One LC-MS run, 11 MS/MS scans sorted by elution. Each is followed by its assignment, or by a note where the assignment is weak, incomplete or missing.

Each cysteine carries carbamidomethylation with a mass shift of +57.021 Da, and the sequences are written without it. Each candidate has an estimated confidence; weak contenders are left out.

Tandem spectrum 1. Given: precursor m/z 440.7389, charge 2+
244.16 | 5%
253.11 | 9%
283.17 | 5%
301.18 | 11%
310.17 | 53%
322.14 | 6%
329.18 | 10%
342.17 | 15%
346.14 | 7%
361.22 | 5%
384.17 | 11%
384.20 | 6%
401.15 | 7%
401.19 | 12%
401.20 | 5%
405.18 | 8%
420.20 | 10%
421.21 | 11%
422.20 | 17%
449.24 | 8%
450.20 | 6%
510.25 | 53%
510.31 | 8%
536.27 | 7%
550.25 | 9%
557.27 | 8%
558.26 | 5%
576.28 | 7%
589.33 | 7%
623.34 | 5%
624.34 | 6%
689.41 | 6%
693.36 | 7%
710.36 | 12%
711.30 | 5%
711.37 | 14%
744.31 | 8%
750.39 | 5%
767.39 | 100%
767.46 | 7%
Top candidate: LGSLAEYK [0.80]
Ions assigned: y(2) (310.17) | y(4) (510.25) | y(5) (623.34) | y(6) (710.36) | y(7) (767.39) | y(7)^2 (384.20) | y(3)-H2O (421.21) | internal SLAE (401.20)

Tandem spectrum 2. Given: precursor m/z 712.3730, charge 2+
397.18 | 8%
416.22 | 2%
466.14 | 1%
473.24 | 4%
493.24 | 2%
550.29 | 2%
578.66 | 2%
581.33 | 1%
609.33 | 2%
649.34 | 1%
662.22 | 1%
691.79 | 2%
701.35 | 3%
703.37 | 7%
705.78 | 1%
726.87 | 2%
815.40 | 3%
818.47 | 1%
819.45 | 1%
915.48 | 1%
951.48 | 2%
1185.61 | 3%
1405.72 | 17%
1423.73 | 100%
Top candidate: unknown

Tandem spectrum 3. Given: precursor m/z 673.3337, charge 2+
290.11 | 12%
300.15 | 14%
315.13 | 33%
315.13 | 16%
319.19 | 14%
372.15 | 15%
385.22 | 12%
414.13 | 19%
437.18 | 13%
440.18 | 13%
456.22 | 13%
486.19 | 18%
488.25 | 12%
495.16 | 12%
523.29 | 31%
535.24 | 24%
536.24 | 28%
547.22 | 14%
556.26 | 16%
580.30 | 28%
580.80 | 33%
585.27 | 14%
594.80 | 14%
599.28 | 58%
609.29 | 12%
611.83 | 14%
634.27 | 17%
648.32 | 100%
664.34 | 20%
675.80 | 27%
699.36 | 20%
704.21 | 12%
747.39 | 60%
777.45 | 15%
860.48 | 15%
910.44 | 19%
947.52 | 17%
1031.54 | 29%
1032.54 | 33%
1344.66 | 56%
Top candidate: not identified

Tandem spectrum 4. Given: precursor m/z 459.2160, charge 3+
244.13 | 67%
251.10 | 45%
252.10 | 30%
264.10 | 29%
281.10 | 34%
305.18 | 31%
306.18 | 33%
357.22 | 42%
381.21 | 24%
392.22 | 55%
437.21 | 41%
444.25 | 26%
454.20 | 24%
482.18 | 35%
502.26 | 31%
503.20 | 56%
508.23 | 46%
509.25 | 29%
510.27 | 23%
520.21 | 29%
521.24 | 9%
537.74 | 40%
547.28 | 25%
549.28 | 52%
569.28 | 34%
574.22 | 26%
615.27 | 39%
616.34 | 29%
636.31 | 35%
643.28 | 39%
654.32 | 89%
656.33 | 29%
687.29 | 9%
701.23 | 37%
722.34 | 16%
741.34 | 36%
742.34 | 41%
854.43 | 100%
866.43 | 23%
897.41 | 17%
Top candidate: unidentified

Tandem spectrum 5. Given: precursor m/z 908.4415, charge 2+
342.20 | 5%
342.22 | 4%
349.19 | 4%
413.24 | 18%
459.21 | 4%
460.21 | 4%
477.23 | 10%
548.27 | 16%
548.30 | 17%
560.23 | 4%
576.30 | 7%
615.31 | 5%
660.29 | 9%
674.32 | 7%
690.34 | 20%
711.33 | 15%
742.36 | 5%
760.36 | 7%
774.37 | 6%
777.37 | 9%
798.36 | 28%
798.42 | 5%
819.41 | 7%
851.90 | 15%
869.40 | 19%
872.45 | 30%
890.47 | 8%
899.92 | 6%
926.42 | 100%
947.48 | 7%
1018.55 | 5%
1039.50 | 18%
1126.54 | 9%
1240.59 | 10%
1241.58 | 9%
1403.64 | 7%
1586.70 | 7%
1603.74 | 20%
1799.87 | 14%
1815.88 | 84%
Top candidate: IVEAYNSIGASYANTDK [0.80] / VIEAYNSIGASYANTDK [0.15]
More than one sequence is compatible with the scan.
Ions assigned for the first candidate: y(4) (477.23) | y(5) (548.27) | y(6) (711.33) | y(7) (798.36) | y(8) (869.40) | y(9) (926.42) | y(10) (1039.50) | y(11) (1126.54) | y(12) (1240.59) | y(13) (1403.64) | y(15) (1603.74) | y(16)^2 (851.90) | b(3) (342.20) | b(4) (413.24) | b(5) (576.30) | b(6) (690.34) | b(7) (777.37) | b(8) (890.47) | b(9) (947.48) | y(4)-H2O (459.21) | y(4)-NH3 (460.21) | y(15)-NH3 (1586.70) | b(7)-NH3 (760.36) | b(8)-H2O (872.45) | a(5) (548.30) | precursor-NH3^2 (899.92) | precursor (1815.88)

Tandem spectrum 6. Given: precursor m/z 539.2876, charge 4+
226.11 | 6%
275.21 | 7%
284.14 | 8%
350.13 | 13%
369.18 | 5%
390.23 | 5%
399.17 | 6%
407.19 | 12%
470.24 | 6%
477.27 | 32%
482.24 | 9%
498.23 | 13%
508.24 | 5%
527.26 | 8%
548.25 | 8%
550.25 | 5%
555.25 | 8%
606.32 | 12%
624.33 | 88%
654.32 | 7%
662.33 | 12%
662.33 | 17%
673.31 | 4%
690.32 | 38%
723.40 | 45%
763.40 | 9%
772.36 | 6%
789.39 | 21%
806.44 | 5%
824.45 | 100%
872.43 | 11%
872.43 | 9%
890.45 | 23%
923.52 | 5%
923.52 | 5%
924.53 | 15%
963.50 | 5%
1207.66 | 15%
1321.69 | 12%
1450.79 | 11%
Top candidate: unidentified
Seems to contain ions of: YKDPWVTVFSDKK, 3+, precursor 538.28. Ions: y(2) (275.21) | b(3) (407.19) | y(4) (477.27) | y(5) (624.33) | b(5) (690.32) | y(6) (723.40) | b(6) (789.39) | y(7) (824.45) | b(7) (890.45) | y(8) (923.52)

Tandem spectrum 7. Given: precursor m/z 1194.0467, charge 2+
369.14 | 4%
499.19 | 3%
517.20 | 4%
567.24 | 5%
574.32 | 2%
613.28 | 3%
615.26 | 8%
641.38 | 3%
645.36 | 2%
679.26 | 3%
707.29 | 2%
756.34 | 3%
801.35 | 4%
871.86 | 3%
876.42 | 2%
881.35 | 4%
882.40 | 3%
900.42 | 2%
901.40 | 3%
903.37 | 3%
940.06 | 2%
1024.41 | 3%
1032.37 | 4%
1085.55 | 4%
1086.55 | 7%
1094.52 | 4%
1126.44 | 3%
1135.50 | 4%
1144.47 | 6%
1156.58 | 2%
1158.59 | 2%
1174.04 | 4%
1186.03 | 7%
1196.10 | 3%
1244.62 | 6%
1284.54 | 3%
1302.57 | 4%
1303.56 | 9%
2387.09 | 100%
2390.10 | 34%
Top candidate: unassigned

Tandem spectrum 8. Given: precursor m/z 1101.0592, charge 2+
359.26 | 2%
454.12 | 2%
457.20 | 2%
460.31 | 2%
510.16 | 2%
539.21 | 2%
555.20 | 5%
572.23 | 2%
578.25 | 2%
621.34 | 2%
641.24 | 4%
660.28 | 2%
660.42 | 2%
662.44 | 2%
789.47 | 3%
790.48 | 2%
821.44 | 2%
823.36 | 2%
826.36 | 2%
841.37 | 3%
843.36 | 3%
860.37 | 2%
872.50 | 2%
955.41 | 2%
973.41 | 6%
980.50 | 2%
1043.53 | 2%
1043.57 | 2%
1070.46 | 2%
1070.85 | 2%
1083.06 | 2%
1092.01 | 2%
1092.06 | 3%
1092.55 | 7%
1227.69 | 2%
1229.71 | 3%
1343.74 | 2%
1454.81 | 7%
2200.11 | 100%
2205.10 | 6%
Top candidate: no peptide assigned
Seems to contain ions of: DNGDGISSINPNNIESLTVLK, 2+, precursor 1100.56. Ions: y(3) (359.26) | y(4) (460.31) | b(6) (572.23) | y(7) (789.47) | y(11) (1227.69)

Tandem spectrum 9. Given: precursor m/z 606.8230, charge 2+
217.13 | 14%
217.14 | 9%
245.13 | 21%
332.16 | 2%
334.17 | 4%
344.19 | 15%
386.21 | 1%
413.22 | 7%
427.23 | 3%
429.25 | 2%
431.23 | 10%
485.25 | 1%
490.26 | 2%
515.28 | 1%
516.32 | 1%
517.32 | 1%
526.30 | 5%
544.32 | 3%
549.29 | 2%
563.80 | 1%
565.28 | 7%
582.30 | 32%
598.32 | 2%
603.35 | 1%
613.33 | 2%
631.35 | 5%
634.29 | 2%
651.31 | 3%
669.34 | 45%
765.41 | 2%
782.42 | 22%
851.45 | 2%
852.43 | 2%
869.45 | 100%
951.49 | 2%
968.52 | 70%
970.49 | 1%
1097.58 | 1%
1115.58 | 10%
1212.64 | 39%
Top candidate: no confident match

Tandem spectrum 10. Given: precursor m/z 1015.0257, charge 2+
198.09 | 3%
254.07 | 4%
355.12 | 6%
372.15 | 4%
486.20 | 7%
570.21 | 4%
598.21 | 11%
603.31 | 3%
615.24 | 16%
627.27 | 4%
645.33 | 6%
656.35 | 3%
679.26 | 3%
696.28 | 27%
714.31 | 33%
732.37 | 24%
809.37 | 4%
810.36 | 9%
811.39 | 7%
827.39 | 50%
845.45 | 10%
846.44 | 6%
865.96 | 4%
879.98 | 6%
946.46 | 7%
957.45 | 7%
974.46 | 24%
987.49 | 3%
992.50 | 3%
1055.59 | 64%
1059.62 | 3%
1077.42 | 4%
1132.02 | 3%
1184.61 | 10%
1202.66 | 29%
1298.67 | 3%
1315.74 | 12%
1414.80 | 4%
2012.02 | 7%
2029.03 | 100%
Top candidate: no confident match

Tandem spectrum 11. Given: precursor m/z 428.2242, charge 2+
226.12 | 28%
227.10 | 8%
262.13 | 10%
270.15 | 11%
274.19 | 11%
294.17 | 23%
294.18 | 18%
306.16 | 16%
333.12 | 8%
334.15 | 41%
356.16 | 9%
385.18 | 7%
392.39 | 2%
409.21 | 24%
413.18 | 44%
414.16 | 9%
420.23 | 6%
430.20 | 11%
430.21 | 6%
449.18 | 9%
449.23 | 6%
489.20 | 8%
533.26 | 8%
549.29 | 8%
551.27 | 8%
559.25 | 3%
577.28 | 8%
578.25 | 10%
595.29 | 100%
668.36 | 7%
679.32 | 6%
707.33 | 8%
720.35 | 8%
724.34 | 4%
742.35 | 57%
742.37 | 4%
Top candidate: unidentified

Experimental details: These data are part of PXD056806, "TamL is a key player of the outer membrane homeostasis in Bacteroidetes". Species sampled: Flavobacterium johnsoniae. The study asks what the TamA-like lipoprotein TamL does in the Bacteroidota Flavobacterium johnsoniae, using an IPTG-controlled TamL depletion strain. Cells were grown with IPTG (TamL expressed) or without it (TamL depleted), and outer membrane fractions and outer membrane vesicles were compared by label-free proteomics, with lipidomics and pull-downs as further analyses. Recorded for this sample: medium: CYE medium. Enzymatic digestion was performed using trypsin. Recorded on timsTOF Pro.